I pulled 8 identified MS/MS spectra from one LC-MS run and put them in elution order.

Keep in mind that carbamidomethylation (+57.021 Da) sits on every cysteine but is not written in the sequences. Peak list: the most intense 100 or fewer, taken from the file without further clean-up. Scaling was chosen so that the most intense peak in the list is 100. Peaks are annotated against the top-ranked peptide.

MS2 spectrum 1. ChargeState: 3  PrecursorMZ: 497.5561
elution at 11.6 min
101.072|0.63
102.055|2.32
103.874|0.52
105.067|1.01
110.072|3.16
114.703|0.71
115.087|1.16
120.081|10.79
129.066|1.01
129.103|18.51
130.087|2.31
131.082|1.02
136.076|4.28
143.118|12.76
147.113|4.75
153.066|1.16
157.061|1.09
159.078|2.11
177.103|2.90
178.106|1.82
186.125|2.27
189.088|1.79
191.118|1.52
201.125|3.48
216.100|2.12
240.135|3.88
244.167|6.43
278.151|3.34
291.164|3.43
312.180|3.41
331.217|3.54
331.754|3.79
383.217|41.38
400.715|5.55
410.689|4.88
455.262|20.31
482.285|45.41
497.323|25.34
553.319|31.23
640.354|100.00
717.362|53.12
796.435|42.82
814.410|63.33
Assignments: Imm-E 102.055, Imm-H 110.072, SA-28 internal 131.082, SA internal 159.078, y2 312.180, y3 383.217, y4 482.285, y5 553.319, y6 640.354, y8 796.435
Proposed sequence: DSSM(ox)EEGVSAVAHR
Estimated probability: 90%
Competing matches: none
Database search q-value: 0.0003; Observed mass: 1489.646 Da

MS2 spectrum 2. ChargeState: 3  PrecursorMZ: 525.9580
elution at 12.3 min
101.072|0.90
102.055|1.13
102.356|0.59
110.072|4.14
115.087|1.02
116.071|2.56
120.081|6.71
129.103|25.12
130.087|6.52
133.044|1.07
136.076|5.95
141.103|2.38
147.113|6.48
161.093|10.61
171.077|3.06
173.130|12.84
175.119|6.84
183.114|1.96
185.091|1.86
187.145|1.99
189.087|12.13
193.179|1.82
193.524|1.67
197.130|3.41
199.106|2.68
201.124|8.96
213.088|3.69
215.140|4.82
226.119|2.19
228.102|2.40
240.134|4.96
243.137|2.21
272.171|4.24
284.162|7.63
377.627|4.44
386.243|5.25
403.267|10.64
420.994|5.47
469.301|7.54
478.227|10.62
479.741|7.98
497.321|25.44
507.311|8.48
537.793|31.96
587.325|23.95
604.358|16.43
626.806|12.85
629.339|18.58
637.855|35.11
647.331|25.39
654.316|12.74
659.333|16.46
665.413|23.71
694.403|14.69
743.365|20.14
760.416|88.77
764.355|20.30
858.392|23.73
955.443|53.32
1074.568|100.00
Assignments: Imm-Q 101.072, Imm-E 102.055, y1-18 129.103, y1-17 130.087, y1 147.113, a2 161.093, b2-18 171.077, SL-28 internal 173.130, SL-18 internal 183.114, LT-28 internal 187.145, b2 189.087, LT-18 internal 197.130, SL internal 201.124, LT internal 215.140, b3-18 284.162, y3-17 386.243, y3 403.267, y9^2+ 537.793, y10^2+ 587.325, y11-17^2+ 629.339, y11^2+ 637.855, y5 647.331, y12^2+ 694.403, y6 760.416, y9 1074.568
Proposed sequence: TSLTVADKIEDQKK
Estimated probability: 99%
Competing matches: none
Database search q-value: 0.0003; Observed mass: 1574.852 Da

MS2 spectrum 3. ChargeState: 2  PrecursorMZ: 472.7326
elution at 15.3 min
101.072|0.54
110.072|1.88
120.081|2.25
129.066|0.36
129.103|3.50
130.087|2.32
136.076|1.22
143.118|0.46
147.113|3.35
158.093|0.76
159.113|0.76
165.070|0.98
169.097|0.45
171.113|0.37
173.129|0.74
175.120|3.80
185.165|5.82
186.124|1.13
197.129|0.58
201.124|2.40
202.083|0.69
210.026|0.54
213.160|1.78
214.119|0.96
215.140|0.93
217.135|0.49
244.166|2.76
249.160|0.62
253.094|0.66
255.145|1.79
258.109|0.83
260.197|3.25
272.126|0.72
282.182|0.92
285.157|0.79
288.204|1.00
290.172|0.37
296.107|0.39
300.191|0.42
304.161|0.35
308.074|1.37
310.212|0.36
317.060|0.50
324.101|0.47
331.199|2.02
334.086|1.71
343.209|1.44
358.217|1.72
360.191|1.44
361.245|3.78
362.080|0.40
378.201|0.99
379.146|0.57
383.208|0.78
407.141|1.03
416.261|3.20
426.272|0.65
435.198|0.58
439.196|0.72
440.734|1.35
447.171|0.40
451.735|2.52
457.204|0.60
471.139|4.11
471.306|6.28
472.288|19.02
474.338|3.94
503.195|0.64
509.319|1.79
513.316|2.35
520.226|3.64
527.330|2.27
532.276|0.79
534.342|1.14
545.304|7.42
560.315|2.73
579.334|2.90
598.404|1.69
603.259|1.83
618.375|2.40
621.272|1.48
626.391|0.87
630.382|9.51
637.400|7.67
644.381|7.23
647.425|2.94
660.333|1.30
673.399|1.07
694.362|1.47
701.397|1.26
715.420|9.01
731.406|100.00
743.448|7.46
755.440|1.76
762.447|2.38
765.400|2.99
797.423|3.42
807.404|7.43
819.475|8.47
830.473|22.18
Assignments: y1-18 129.103, y1-17 130.087, Imm-Y 136.076, y1 147.113, y2 260.197, b2 308.074, y3 361.245, b3-64 407.141, parent-64^2+ 440.734, b4-64 520.226, b5-64 621.272, y6 797.423
Proposed sequence: M(ox)CYLTIK
Estimated probability: 90%
Competing matches: none
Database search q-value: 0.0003; Observed mass: 943.451 Da

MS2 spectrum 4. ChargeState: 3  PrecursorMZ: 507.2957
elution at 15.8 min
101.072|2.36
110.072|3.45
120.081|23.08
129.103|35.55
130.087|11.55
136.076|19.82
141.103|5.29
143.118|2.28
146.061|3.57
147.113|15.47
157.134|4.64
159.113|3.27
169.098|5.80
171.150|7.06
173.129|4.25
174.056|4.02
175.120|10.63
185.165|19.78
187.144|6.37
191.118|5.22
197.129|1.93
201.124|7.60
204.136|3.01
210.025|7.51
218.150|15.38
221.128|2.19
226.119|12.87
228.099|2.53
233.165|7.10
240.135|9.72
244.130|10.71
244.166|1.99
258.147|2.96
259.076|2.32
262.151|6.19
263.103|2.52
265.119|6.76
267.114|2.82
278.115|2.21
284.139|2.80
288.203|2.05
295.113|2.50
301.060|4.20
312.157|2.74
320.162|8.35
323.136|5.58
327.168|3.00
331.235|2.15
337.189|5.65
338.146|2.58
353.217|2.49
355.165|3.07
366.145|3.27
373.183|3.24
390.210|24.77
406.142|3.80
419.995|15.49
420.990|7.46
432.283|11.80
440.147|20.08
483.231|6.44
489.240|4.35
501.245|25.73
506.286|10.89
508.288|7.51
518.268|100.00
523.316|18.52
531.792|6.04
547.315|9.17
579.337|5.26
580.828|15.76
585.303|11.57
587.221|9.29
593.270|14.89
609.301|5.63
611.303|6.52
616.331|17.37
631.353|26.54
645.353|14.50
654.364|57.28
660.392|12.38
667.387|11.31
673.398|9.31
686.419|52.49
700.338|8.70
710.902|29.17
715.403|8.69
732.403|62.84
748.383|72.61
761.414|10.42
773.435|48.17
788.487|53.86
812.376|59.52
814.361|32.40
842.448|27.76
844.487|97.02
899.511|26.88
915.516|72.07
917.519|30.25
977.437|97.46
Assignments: Imm-F 120.081, y1-18 129.103, y1-17 130.087, y1 147.113, a2 185.165, y2-17 201.124, y2 218.150, y3 331.235, y4 432.283, y9^2+ 523.316, y5 547.315, y10^2+ 580.828, y11-18^2+ 645.353, y11^2+ 654.364, y6 660.392, y12^2+ 710.902, b6 732.403, y7 788.487, y8-18 899.511, y8 917.519
Proposed sequence: VLFDKEKLDTIAK
Estimated probability: 99%
Competing matches: none
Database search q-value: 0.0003; Observed mass: 1518.865 Da

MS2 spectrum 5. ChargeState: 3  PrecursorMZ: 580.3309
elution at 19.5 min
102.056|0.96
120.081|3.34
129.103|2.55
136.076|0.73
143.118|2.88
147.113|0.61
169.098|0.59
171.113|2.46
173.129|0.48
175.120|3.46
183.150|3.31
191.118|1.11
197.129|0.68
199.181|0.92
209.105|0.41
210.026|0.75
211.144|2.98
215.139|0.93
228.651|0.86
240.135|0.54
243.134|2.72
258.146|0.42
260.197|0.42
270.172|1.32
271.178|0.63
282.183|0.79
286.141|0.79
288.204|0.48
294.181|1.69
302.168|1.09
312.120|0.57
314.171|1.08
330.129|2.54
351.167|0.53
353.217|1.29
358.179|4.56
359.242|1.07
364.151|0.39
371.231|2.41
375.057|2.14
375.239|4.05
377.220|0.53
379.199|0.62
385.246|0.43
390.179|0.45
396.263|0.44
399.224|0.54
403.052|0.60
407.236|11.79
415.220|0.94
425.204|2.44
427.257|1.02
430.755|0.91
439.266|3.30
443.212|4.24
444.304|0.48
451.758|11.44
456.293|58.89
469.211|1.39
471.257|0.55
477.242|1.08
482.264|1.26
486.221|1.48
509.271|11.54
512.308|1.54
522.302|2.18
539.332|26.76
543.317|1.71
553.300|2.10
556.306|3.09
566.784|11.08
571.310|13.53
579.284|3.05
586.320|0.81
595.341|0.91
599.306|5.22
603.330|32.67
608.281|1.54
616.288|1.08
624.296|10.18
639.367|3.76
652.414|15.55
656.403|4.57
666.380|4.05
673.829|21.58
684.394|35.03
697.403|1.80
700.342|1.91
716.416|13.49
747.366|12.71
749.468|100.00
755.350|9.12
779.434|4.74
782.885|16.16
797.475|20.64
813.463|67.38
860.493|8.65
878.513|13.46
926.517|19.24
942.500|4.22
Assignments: Imm-E 102.056, PA internal 169.098, y1 175.120, PL-28 internal 183.150, PL internal 211.144, EL-28 internal 215.139, y4^2+ 228.651, KE-18 internal 240.135, EL internal 243.134, KE internal 258.146, PAI internal 282.183, y2 288.204, y5^2+ 302.168, EAE-18 internal 312.120, AEL internal 314.171, EAE internal 330.129, b3-18 353.217, PLM(ox) internal 358.179, y3 359.242, b3 371.231, y7-64^2+ 375.239, y7^2+ 407.236, AELL internal 427.257, y4-17 439.266, EAEL internal 443.212, y4 456.293, y5-64 539.332, a5 543.317, b5-18 553.300, b5 571.310, y5 603.330, y6-64 652.414, a6 656.403, b6-18 666.380, b6 684.394, y6 716.416, y7-64 749.468, b7 797.475, y7 813.463, y8-64 878.513, b8 926.517, y8 942.500
Proposed sequence: LKEAELLEPLM(ox)PAIR
Estimated probability: 99%
Competing matches: none
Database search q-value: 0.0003; Observed mass: 1737.971 Da

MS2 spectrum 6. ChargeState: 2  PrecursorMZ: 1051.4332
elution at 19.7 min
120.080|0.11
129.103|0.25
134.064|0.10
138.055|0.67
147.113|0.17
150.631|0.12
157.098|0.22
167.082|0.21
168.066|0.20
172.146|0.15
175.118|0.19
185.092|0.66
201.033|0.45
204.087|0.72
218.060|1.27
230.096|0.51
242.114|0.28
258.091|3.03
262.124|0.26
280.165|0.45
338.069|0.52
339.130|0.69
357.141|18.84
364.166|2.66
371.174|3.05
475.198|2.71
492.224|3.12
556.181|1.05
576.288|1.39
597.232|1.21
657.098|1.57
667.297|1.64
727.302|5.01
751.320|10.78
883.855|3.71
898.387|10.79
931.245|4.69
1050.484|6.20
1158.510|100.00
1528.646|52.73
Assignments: Imm-F 120.080, y1-18 129.103, y1 147.113, PS-28 internal 157.098, PS-18 internal 167.082, PS internal 185.092, b2 218.060, CP-28 internal 230.096, PSG internal 242.114, CP internal 258.091, PSGD internal 357.141, y3 364.166, PCL internal 371.174, y4-17 475.198, y4 492.224, b6-18 556.181, PYFCV internal 667.297, y6 751.320, y7 898.387, y9 1158.510
Proposed sequence: GCPSGDPCLPYFCVQGCK
Estimated probability: 90%
Competing matches: none
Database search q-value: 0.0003; Observed mass: 2100.852 Da

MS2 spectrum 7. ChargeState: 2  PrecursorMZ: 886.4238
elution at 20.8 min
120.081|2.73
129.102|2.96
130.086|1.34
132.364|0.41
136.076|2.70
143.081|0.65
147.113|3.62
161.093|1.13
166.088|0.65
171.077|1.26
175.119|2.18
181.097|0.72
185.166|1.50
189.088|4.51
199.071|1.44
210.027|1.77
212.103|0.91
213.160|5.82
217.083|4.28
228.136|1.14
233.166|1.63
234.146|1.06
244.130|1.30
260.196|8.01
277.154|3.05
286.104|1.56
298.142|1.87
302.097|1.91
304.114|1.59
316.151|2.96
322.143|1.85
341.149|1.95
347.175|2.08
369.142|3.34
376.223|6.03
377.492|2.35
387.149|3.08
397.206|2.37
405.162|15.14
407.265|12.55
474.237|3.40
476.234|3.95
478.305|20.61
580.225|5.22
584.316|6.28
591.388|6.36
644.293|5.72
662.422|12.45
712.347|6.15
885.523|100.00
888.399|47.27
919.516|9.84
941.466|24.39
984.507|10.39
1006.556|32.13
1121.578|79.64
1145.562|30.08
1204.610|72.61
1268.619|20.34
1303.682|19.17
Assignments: Imm-F 120.081, y1-18 129.102, y1-17 130.086, y1 147.113, a2 161.093, b2-18 171.077, b2 189.088, TD-18 internal 199.071, TD internal 217.083, y2 260.196, STD-18 internal 286.104, TDV-18 internal 298.142, STD internal 304.114, TDV internal 316.151, b4-18 387.149, b4 405.162, y3 407.265, y4 478.305, y5 591.388, y6 662.422, y8 919.516, y9 1006.556, y10 1121.578, y11 1268.619, y12-64 1303.682
Proposed sequence: TSTDVM(ox)DSQEALAFLK
Estimated probability: 95%
Competing matches: none
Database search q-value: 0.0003; Observed mass: 1770.833 Da

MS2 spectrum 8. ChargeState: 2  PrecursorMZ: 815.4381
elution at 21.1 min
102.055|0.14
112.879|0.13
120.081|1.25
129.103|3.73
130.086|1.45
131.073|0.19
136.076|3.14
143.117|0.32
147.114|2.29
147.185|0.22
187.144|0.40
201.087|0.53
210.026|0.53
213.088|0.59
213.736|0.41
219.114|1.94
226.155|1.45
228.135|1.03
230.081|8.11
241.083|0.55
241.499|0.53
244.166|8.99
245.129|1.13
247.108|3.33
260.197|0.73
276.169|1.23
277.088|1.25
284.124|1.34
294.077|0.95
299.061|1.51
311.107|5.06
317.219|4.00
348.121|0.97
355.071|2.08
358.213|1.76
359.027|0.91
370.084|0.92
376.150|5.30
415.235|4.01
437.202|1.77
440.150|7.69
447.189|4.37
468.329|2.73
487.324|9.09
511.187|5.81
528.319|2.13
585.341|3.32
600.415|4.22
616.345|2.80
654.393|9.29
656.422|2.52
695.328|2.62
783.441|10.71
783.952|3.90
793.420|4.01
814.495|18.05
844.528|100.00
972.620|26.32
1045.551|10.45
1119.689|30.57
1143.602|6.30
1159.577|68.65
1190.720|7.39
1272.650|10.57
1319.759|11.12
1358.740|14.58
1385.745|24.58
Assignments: Imm-E 102.055, Imm-F 120.081, y1-18 129.103, y1-17 130.086, Imm-Y 136.076, y1 147.114, EA internal 201.087, AF internal 219.114, KP internal 226.155, GIG internal 228.135, PF internal 245.129, b2-64 247.108, y2 260.197, FK internal 276.169, M(ox)E internal 277.088, b2 311.107, y3 317.219, M(ox)EA internal 348.121, PFL internal 358.213, b3-64 376.150, PFLG internal 415.235, b3 440.150, b4-64 447.189, y5 487.324, b4 511.187, PFLGI internal 528.319, PFLGIG internal 585.341, y6 600.415, parent-64^2+ 783.441, y8 844.528, y9 972.620, y10 1119.689, y11 1190.720, y12 1319.759
Proposed sequence: YM(ox)EAFKPFLGIGLK
Estimated probability: 99%
Competing matches: none
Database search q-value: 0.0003; Observed mass: 1628.862 Da
Apparently also in the isolation window: RVLVADQFDDLLPK (2+, m/z 814.95): y2 244.166, b4 468.329, b6 654.393, b10 1159.577, b12 1385.745

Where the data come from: The enzyme used for digestion was trypsin.